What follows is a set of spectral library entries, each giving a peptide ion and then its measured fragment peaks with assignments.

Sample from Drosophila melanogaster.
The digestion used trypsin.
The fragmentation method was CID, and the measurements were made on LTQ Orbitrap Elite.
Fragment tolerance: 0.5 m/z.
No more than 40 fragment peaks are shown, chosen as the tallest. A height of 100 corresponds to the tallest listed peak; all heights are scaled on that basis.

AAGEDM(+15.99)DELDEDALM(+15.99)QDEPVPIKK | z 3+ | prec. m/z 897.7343
485.4 = 36 <y(4)>; 661.4 = 12; 681.7 = 23
692.9 = 19 <y(12)(2+)>; 710.5 = 11; 789.1 = 15
794.9 = 13; 810.6 = 10 <y(7)>; 811.7 = 18
815.3 = 30 <y(14)(2+)>; 823.3 = 22; 829.3 = 21
837.6 = 11; 839.1 = 15; 844.8 = 20
850.5 = 17 <y(22)(3+)>; 851.3 = 20; 859.9 = 10
864.6 = 19; 867.9 = 13; 880.9 = 10
929.3 = 36 <y(16)(2+)>; 930.2 = 18; 939.5 = 11
985.0 = 14; 993.9 = 51 <y(17)(2+)>; 994.7 = 15
1020.0 = 12; 1051.3 = 74 <y(18)(2+)>; 1053.7 = 12 <y(9)>
1093.0 = 11; 1125.0 = 33 <y(19)(2+)>; 1126.0 = 21
1150.5 = 33; 1163.7 = 12; 1173.8 = 16
1182.4 = 100 <y(20)(2+)>; 1183.2 = 18; 1193.8 = 10
1275.5 = 59 <y(22)(2+)>
P(correct): 99%

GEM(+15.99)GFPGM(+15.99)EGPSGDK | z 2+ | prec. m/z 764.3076
270.2 = 2; 316.2 = 3 <b(3)-H2O>; 334.3 = 4
352.2 = 4; 436.2 = 4; 456.2 = 5
463.2 = 2; 474.2 = 15; 475.4 = 4
492.1 = 3; 495.9 = 4 <y(10)(2+)>; 503.3 = 3 <y(5)>
510.3 = 9 <a(5)>; 520.2 = 8 <b(5)-H2O>; 521.2 = 2
538.2 = 18 <b(5)>; 539.2 = 2 <b(5)+i>; 560.3 = 7 <y(6)>
656.8 = 2; 671.4 = 14 <y(13)(2+) or y(7)-H2O>; 677.7 = 2
689.3 = 4 <y(7)>; 703.1 = 3; 711.7 = 4
723.7 = 7; 724.4 = 2; 732.1 = 2
732.9 = 5; 734.5 = 5; 839.3 = 3 <b(8)>
844.5 = 2; 893.5 = 3 <y(9)>; 926.5 = 6
968.5 = 3 <b(9)>; 972.5 = 3 <y(10)-H2O>; 990.5 = 100 <y(10)>
991.5 = 29 <y(10)+i>; 1137.7 = 2; 1194.6 = 6 <y(12)>
1195.6 = 2 <y(12)+i>
P(correct): 99%